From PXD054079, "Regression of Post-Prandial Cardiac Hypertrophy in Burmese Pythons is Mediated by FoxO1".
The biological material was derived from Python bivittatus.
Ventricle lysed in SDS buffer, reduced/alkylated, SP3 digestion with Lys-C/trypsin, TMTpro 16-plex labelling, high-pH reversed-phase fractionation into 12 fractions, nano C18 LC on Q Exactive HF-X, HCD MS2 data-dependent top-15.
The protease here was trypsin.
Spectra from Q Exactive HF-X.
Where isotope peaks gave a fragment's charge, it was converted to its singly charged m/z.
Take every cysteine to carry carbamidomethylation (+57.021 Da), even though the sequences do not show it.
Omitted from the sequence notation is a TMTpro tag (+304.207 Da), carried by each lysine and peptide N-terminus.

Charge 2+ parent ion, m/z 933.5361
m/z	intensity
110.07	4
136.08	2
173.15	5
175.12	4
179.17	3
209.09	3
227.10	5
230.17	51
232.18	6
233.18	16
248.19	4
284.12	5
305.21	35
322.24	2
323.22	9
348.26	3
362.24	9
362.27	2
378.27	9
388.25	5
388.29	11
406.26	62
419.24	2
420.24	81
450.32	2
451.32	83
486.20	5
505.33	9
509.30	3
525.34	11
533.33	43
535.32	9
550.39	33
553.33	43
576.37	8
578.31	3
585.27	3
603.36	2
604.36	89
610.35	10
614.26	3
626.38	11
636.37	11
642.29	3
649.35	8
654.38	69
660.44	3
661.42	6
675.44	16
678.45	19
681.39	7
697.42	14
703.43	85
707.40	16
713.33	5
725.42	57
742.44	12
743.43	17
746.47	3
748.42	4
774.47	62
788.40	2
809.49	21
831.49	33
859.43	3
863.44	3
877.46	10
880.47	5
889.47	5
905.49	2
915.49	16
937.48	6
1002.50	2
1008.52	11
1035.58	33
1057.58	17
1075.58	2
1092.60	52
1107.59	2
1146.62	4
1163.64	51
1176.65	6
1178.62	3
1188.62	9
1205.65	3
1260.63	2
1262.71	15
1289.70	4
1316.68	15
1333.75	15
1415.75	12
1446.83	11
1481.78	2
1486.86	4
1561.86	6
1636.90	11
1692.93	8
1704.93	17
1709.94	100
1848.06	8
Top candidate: DIAVAGPEMQVK
Assignment confidence: 99%
Mods: only the fixed ones | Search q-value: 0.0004 | Organism: Python bivittatus | Residues the ladder does not order: P7-E8
What each peak is: 209.09 int. PE-H2O | 227.10 int. PE | 284.12 int. GPE | 305.21 whole tag | 420.24 b1 | 451.32 y1 | 486.20 int. PEMQ | 505.33 a2 | 533.33 b2 | 550.39 y2 | 576.37 a3 | 585.27 int. PEMQV | 604.36 b3 | 660.44 y3-H2O | 661.42 y3-NH3 | 675.44 a4 | 678.45 y3 | 703.43 b4 | 746.47 a5 | 774.47 b5 | 809.49 y4 | 831.49 b6 | 1035.58 y6 | 1057.58 b8 | 1075.58 y7-NH3 | 1092.60 y7 | 1146.62 y8-NH3 | 1163.64 y8 | 1188.62 b9 | 1262.71 y9 | 1316.68 b10 | 1333.75 y10 | 1415.75 b11 | 1446.83 y11